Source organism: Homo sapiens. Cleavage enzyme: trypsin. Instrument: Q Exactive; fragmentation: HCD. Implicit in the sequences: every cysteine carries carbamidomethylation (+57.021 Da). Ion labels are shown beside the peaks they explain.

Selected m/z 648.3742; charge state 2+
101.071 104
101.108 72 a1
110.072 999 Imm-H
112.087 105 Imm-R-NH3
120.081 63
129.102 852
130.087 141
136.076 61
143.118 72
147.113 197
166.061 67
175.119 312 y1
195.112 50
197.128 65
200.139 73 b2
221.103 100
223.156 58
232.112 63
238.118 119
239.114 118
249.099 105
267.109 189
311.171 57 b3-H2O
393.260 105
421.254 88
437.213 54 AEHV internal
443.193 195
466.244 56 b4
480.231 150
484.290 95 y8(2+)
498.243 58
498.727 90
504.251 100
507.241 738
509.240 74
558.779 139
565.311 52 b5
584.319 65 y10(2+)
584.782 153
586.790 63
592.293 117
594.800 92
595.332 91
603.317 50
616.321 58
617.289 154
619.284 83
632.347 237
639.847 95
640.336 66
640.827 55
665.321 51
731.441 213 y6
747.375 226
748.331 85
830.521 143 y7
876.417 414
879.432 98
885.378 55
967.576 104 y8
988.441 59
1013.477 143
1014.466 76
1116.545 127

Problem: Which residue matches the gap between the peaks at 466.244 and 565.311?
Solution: The peaks are 99.067 apart, matching valine (V) with residue mass 99.068.

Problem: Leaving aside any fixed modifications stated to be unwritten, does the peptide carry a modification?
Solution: No, none to report.

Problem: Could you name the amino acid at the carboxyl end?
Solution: R, arginine.

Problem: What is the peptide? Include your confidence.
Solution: KAEHVTEVVKR
Confidence: firm